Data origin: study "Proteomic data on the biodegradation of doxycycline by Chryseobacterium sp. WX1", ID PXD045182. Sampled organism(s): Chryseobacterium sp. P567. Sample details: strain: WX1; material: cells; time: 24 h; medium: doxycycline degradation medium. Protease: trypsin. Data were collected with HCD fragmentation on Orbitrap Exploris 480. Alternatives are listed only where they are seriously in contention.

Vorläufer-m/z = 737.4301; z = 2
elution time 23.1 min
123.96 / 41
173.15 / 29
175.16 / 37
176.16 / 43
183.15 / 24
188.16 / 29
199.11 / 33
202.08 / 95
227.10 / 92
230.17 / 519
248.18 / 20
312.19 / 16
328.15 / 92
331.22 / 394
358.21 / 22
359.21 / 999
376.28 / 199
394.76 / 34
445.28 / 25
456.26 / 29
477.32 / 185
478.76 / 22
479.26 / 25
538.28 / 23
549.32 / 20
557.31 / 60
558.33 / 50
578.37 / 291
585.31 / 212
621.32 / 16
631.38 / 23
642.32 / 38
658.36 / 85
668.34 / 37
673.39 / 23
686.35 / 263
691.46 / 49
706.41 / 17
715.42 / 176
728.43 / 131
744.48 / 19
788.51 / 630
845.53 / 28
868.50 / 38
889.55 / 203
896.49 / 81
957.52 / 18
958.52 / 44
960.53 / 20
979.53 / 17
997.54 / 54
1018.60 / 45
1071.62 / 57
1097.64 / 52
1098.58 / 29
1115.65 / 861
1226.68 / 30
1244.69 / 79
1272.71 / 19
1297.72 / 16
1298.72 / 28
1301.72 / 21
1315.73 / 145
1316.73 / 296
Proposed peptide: (+229.16)-EPETPITTK(+229.16)
How sure: very strong
Mods: a TMT 6/10/11-plex tag on the N-terminus and a TMT 6/10/11-plex tag on K9 | Chemical formula: C60[13C]8H114N12[15N]2O21 | Precursor error: -2.4 ppm | Share of listed intensity explained: 80% | Cleavages seen: 8 of 8 | Protein: Bacillithiol biosynthesis deacetylase BshB1 (bshB1, A0AAD0YWR7) | Location: 190-198
Matched peaks:
199.11: internal TP
227.10: internal PE
230.17: tag ion
312.19: internal TPI
328.15: internal PET
331.22: a(1)
359.21: b(1)
376.28: y(1)
394.76: y(5)(2+)
445.28: y(6)(2+)
456.26: b(2)
477.32: y(2)
538.28: internal PETPI
549.32: y(8)-H2O(2+)
557.31: a(3)
558.33: y(8)(2+)
578.37: y(3)
585.31: b(3)
658.36: a(4)
668.34: b(4)-H2O
686.35: b(4)
691.46: y(4)
728.43: precursor-H2O(2+)
788.51: y(5)
868.50: a(6)
889.55: y(6)
896.49: b(6)
979.53: b(7)-H2O
997.54: b(7)
1018.60: y(7)
1097.64: y(8)-H2O
1098.58: b(8)
1115.65: y(8)